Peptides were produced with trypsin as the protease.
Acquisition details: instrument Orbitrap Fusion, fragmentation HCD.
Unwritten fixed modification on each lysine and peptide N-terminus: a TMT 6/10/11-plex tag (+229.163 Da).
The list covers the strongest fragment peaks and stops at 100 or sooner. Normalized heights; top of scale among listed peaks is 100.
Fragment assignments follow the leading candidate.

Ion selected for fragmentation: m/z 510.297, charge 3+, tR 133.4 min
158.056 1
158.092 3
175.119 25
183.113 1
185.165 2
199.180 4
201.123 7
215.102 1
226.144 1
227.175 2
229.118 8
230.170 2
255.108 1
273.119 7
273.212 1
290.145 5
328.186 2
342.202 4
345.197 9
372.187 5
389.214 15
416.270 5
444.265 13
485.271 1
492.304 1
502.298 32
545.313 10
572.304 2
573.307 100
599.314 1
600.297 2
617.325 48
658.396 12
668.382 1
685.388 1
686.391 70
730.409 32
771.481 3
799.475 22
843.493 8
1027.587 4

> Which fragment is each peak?
mz,ion
175.119,y1 +R
290.145,y2 +D
389.214,y3 +V
502.298,y4 +I
617.325,y5 +D
730.409,y6 +L
843.493,y7 +L
345.197,b1 +D
444.265,b2 +V
573.307,b3 +E
686.391,b4 +I
799.475,b5 +L
1027.587,b7 +LD
158.092,y1-NH3
273.119,y2-NH3
372.187,y3-NH3
485.271,y4-NH3
599.314,y5-H2O
600.297,y5-NH3
668.382,b4-H2O
416.270,a2
545.313,a3
658.396,a4
771.481,a5
199.180,internal IL-CO
201.123,internal VE-CO
215.102,internal VD
227.175,internal IL
229.118,internal VE
328.186,internal DIV
342.202,internal VEI
230.170,intact tag

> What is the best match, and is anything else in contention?
DVEILLDIVDR
ID confidence: firm
Lower-ranked matches: none

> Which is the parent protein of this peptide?
FI19420p1 (Dmel\CG1737, Q9VZ00), residues 919 to 929; the same sequence is also encoded elsewhere (other genes: 1).

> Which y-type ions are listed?
y1, y2, y3, y4, y5, y6 and y7.